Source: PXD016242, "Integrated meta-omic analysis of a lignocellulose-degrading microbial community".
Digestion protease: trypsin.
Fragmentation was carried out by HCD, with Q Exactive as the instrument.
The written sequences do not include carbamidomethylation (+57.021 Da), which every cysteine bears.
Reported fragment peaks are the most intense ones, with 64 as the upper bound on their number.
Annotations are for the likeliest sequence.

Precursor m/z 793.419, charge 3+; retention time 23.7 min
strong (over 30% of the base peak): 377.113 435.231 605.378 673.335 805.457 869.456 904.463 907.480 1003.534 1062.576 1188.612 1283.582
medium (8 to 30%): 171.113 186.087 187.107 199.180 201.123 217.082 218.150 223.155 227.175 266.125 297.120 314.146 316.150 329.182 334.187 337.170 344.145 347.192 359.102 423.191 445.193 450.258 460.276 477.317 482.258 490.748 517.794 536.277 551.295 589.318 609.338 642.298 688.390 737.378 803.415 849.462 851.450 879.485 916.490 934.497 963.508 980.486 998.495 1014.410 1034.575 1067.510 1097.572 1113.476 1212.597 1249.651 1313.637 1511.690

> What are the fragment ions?
218.150: y2 +AK
347.192: y3 +Q[+0.9840]
460.276: y4 +I
589.318: y5 +E
688.390: y6 +V
803.415: y7 +D
904.463: y8 +T
1003.534: y9 +V
1188.612: y11 +GQ
227.175: b2 +IL
477.317: b4 +LH
605.378: b5 +Q
849.462: b7 +PM[+15.9949]
963.508: b9 +GG
482.258: b9 2+
1062.576: b10 +V
201.123: y2-NH3
329.182: y3-H2O
199.180: a2
1034.575: a10
314.146: internal-QGQ
316.150: internal-VTD
344.145: internal-DVE
445.193: internal-TDVE

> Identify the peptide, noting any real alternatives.
ILLHQPM[+15.9949]GGVQGQVTDVEIQ[+0.9840]AK
Reliability: 95%

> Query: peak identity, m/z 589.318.
m/z 589.318 is labelled y5, which refers to the last 5 residues (EIQAK), charge 1+.

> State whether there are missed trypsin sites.
Missed cleavages: none.

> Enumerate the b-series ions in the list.
b2, b4, b5, b7, b9 and b10.

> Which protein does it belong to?
ATP-dependent Clp protease proteolytic subunit (clpP, B5Y8Q6, Coprothermobacter proteolyticus), residues 121 to 142.